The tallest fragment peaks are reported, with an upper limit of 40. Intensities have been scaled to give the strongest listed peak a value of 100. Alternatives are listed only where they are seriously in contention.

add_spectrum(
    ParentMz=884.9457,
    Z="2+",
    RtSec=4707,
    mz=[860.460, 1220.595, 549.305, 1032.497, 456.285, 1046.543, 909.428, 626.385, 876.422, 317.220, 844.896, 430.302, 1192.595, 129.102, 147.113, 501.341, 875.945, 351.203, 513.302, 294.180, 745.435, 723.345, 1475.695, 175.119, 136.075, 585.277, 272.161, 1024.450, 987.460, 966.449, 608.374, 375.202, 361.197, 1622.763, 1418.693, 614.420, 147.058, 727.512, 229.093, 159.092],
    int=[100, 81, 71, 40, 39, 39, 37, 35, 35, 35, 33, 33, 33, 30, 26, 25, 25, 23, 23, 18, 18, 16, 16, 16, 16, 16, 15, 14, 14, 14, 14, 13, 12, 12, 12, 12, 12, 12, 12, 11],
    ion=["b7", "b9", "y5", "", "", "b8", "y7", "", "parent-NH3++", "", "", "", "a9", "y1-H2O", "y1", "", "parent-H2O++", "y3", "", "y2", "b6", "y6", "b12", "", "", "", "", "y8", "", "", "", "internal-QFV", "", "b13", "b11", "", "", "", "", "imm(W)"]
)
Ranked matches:
* RTIQFVDWC(+71.04)PTGFK | 90%
Elemental formula: C82H121N21O21S; Explained intensity: 60%; Bonds covered: 7 of 13; Precursor neutral mass: 1767.877 Da; Residues whose order the peaks leave open: R1-V6, P10-T11

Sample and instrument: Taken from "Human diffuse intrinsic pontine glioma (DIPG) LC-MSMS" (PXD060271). Biological source: Homo sapiens. Sample details: material: cells; extract: anti-Flag immunoprecipitation. The digestion used trypsin. Acquisition: HCD on Q Exactive HF.